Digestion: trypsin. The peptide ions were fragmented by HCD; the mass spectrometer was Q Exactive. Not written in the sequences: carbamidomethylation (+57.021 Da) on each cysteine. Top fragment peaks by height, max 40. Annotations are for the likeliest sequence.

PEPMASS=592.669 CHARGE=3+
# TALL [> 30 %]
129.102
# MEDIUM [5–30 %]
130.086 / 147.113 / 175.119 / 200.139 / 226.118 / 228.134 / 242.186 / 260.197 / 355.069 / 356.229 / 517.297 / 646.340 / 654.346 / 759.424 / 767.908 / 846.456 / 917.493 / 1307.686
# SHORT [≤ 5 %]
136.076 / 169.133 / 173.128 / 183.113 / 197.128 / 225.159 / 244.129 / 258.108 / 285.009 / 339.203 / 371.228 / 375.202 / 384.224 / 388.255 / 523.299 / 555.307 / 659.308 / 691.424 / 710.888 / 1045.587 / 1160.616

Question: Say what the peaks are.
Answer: y1 at 147.113, y2 at 260.197, y3 at 388.255, y4 at 517.297, y5 at 646.340, y6 at 759.424, y7 at 846.456, y8 at 917.493, y9 at 1045.587, y9^2 at 523.299, y10 at 1160.616, y11 at 1307.686, y11^2 at 654.346, y12^2 at 710.888, y13^2 at 767.908, b2 at 242.186, b3 at 356.229, y1-H2O at 129.102, y1-NH3 at 130.086, y3-NH3 at 371.228, b2-NH3 at 225.159, b3-NH3 at 339.203, int. KA at 200.139, int. NI at 228.134, int. DK at 244.129, int. EQ at 258.108, int. NIF at 375.202

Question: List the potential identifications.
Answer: LKNIFDKASIEEQLK
ID confidence: 0.99
Close rivals: none

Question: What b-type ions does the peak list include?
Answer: b2 and b3.

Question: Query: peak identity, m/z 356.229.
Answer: The ion at m/z 356.229 is b3, corresponding to the first 3 residues (LKN), charge 1+.